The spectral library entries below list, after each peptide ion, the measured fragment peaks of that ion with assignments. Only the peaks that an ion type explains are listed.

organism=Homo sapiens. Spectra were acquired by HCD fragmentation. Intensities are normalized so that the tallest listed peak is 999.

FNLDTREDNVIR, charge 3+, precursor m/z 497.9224
112.087[12] <immonium R-NH3>; 120.081[999] <immonium F>; 158.092[24] <y1-NH3>; 175.119[147] <y1>; 229.117[12] <int(LD)>
245.093[42] <b2-NH3>; 262.118[51] <b2>; 271.177[27] <y2-NH3>; 288.202[28] <y2>; 493.258[21] <y8-NH3²⁺>
501.314[67] <y4>; 501.769[439] <y8²⁺>; 550.768[12] <y9-NH3²⁺>; 559.281[50] <y9²⁺>; 615.823[109] <y10²⁺>
664.333[103] <y11-NH3²⁺>; 672.846[156] <y11²⁺>; 745.389[35] <y6>
Probability: 99%

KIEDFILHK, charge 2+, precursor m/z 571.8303
110.072[357] <immonium H>; 120.081[215] <immonium F>; 129.102[999] <y1-H2O>; 130.086[60] <y1-NH3>; 147.113[180] <y1>
225.159[49] <b2-NH3>; 242.187[65] <b2>; 251.149[36] <int(LH)>; 266.160[167] <y2-H2O>; 284.172[292] <y2>
376.188[36] <int(DFI)>; 397.256[150] <y3>; 486.252[49] <b4>; 507.784[43] <y8²⁺>; 562.825[172] <precursor-H2O²⁺>
563.322[255] <precursor-NH3²⁺>; 657.409[73] <y5>; 718.412[39] <a6>; 729.388[40] <b6-NH3>; 746.409[47] <b6>
772.435[205] <y6>; 859.486[212] <b7>; 883.462[154] <y7-H2O>; 901.477[449] <y7>; 996.546[174] <b8>
1014.563[381] <y8>
Probability: 99%

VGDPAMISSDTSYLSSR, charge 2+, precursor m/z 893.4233
136.077[33] <immonium Y>; 141.103[230] <int(PA-CO)>; 158.094[15] <y1-NH3>; 169.098[623] <int(PA)>; 175.120[65] <y1>
185.094[13] <int(DP-CO)>; 213.089[39] <int(DP)>; 217.138[96] <int(MI-CO)>; 245.133[58] <int(MI)>; 262.154[52] <y2>
272.124[72] <b3>; 284.126[119] <int(DPA)>; 300.140[544] <int(PAM)>; 332.163[15] <int(MIS)>; 341.150[61] <int(GDPA)>
349.185[132] <y3>; 413.225[175] <int(PAMI)>; 415.168[43] <int(DPAM)>; 422.207[15] <b5-H2O>; 440.218[98] <b5>
462.272[107] <y4>; 571.259[196] <b6>; 625.335[84] <y5>; 684.345[108] <b7>; 712.367[106] <y6>
795.404[36] <y7-H2O>; 813.416[320] <y7>; 928.443[138] <y8>; 997.466[17] <y9-H2O>; 1015.475[273] <y9>
1084.490[70] <y10-H2O>; 1102.508[999] <y10>; 1197.593[17] <y11-H2O>; 1215.595[331] <y11>; 1346.624[117] <y12>
Probability: 99%